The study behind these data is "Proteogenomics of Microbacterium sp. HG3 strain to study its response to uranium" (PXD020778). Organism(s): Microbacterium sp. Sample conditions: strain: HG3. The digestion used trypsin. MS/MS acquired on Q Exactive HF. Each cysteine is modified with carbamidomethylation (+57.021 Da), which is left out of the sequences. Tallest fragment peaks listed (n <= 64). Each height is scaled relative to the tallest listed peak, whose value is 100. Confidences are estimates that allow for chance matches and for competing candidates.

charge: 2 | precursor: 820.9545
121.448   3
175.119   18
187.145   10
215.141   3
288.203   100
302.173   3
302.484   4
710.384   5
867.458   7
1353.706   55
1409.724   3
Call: TLSLNDLPLRDDLR [fairly confident]
Chemical formula: C70H121N21O24 | Monoisotopic mass: 1639.8893 Da | Intensity explained: 97% | Cleavages seen: 4 of 13 | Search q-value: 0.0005
Fragment assignments: 175.119 y1, 288.203 y2, 215.141 b2, 302.173 b3, 1353.706 b12, 867.458 y7-NH3, 1409.724 y12-NH3, 187.145 a2, 710.384 internal PLRDDL